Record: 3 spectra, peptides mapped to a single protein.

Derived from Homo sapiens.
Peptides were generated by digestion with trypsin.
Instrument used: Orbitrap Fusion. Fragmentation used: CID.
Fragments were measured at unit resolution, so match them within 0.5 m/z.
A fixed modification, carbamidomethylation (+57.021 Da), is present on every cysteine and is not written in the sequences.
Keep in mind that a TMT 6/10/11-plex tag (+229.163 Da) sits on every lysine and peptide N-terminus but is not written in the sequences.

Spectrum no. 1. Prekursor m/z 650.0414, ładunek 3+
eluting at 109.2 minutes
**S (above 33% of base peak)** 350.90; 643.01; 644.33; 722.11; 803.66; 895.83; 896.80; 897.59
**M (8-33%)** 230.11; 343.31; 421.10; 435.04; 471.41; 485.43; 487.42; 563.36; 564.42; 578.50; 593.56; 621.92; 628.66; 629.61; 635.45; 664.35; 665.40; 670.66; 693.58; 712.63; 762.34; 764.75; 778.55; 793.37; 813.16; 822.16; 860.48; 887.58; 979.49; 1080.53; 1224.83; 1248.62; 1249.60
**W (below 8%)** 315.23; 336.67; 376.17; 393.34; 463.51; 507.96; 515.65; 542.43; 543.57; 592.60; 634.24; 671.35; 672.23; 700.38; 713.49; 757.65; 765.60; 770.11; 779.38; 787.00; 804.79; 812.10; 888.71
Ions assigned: a(1) = 315.23 | b(1) = 343.31 | b(2) 2+ = 350.90 | y(3)-NH3 = 376.17 | y(3) = 393.34 | b(4) 2+ = 435.04 | b(5) 2+ = 485.43 | y(5) = 563.36 | b(6) 2+ = 578.50 | b(7) 2+ = 643.01 | parent-H2O 3+ = 644.33 | y(6) = 664.35 | y(6) M+1 = 665.40 | b(8) 2+ = 693.58 | b(2) = 700.38 | b(9) 2+ = 722.11 | b(10) 2+ = 778.55 | y(7) = 793.37 | y(12) 2+ = 803.66 | b(11)-H2O 2+ = 813.16 | b(11) 2+ = 822.16 | b(12) 2+ = 887.58 | y(8) = 979.49 | y(9) = 1080.53 | y(11) = 1248.62 | y(11) M+1 = 1249.60
Likeliest peptide: IKPATWETGISMR
Certainty: very high, 99%
Not ruled out: none

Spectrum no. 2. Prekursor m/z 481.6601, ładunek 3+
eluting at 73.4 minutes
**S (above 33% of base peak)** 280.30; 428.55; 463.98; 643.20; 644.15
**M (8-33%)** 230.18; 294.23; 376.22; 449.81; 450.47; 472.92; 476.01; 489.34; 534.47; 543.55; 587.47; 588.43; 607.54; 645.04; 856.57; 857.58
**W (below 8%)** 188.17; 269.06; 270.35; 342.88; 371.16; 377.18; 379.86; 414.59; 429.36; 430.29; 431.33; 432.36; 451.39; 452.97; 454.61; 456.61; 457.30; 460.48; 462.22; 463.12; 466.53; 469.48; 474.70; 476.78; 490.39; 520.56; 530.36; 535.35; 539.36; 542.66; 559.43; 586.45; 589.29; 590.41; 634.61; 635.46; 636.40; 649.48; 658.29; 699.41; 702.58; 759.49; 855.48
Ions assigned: b(1) 2+ = 294.23 | y(1) = 376.22 | y(1) M+1 = 377.18 | b(4) 2+ or y(6) 2+ = 428.55 | parent-H2O 3+ = 476.01 | y(2) = 489.34 | y(2) M+1 = 490.39 | b(6) 2+ = 534.47 | a(1) = 559.43 | b(1) = 587.47 | y(3) = 588.43 | y(3) M+1 = 589.29 | y(4) = 702.58 | y(5) = 759.49 | b(4) = 855.48 | y(6) = 856.57 | y(6) M+1 = 857.58
Likeliest peptide: KPGNVLK
Certainty: very high, 99%
Not ruled out: none

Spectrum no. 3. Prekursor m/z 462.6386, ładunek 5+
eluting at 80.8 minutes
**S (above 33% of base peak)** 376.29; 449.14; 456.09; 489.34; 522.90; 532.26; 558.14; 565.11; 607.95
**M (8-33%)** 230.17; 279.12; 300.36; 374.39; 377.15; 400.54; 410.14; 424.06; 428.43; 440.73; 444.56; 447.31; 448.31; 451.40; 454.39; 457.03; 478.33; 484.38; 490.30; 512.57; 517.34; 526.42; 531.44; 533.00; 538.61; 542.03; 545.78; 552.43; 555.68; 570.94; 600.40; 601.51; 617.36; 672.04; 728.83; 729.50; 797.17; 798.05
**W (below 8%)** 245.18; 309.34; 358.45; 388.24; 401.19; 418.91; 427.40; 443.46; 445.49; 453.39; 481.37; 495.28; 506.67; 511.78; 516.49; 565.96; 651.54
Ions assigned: y(2) 2+ = 245.18 | y(3) 2+ = 309.34 | y(1) = 376.29 | y(1) M+1 = 377.15 | b(4) 2+ = 388.24 | y(5) 2+ = 427.40 | b(2) = 478.33 | b(5) 2+ = 481.37 | y(2) = 489.34 | y(2) M+1 = 490.30 | b(10) 3+ = 532.26 | y(7) 2+ = 542.03 | b(6) 2+ = 545.78 | y(11) 3+ = 558.14 | b(11) 3+ = 565.11 | y(3)-NH3 = 600.40 | b(12) 3+ = 607.95 | y(3) = 617.36 | b(8) 2+ = 672.04 | b(9) 2+ = 728.83
Likeliest peptide: TFCHWEHDNHVQLK
Certainty: very high, 99%
Not ruled out: none

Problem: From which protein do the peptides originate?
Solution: Neuropilin-1 (NRP1, O14786).

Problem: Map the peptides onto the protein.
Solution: IKPATWETGISMR (406-418), TFCHWEHDNHVQLK (659-672), KPGNVLK (846-852).

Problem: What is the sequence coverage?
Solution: 34 of 923 residues (4%).